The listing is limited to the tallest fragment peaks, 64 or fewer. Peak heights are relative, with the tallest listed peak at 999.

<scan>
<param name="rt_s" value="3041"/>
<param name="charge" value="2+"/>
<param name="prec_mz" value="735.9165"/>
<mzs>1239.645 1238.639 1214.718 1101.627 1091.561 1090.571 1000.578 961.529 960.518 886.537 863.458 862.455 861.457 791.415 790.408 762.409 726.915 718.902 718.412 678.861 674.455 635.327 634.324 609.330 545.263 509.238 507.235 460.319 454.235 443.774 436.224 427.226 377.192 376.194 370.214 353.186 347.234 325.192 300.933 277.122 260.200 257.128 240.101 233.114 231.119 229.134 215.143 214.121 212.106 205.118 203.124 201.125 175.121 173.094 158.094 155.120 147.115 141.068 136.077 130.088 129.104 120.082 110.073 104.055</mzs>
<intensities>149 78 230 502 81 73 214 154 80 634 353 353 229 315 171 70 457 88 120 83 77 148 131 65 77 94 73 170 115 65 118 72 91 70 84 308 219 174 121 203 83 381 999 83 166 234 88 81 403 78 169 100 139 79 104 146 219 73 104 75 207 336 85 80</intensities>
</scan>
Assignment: (cam)-QAITNPDTIISIK
Probability: 40%
Alternatives: another sequence or form, probability 60%
Identified fragments: 129.104: y_1-H2O; 130.088: y_1-NH3; 147.115: y_1; 158.094: a_1; 201.125: internal IS; 212.106: internal NP; 215.143: internal IT; 229.134: a_2; 240.101: b_2-NH3; 257.128: b_2; 260.200: y_2; 347.234: y_3; 353.186: b_3-NH3; 370.214: b_3; 427.226: internal PDTI; 443.774: y_8²⁺; 454.235: b_4-NH3; 460.319: y_4; 674.455: y_6; 726.915: prec-H2O²⁺; 886.537: y_8; 1000.578: y_9; 1101.627: y_10; 1214.718: y_11

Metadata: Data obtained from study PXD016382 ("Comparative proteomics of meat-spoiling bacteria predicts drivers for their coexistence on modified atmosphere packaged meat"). Sample conditions: material: bacterial cells; medium: meat simulation medium; time: exponential growth phase. The digest was prepared with trypsin. Which instrument and fragmentation? Q Exactive HF-X and HCD.